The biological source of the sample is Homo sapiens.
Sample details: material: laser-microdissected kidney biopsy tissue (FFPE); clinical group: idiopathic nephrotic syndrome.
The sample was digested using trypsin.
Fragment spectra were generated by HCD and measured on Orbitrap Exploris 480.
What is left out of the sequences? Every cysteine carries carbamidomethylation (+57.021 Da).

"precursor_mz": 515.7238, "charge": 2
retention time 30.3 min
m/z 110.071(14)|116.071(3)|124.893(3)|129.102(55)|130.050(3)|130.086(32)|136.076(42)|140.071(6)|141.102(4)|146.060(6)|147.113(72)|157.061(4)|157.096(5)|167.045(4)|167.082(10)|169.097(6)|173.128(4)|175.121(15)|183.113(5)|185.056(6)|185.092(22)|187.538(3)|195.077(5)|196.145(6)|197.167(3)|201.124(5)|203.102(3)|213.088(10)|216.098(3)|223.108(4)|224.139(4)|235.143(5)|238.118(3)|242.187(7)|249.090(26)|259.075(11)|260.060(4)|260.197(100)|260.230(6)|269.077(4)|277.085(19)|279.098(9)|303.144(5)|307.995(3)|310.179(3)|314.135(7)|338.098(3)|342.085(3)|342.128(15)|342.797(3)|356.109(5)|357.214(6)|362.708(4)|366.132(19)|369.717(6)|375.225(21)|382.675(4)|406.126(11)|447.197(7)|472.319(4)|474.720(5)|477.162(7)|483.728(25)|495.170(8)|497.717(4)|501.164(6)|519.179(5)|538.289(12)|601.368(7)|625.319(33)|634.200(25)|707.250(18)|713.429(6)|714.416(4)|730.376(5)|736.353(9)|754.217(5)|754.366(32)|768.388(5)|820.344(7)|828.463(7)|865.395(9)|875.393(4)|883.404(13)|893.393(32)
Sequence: M[Oxidation]EESYDLK - 99%
Monoisotopic mass: 1029.4325 Da | Error: +0.6 ppm | Matched intensity: 62% | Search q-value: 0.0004 | Protein match: Serpin B4 (SERPINB4, P48594) | Residues: 289-296 | Species: Homo sapiens
Fragment matches: {"147.113": "y1", "260.197": "y2", "375.225": "y3", "538.289": "y4", "625.319": "y5", "754.366": "y6", "883.404": "y7", "277.085": "b2", "406.126": "b3", "129.102": "y1-H2O", "130.086": "y1-NH3", "242.187": "y2-H2O", "357.214": "y3-H2O", "736.353": "y6-H2O", "865.395": "y7-H2O", "213.088": "b2-CH4SO", "259.075": "b2-H2O", "342.128": "b3-CH4SO", "707.250": "b6-CH4SO", "249.090": "a2", "483.728": "parent-CH4SO^2", "279.098": "YD internal", "366.132": "SYD internal", "495.170": "ESYD internal", "136.076": "imm Y"}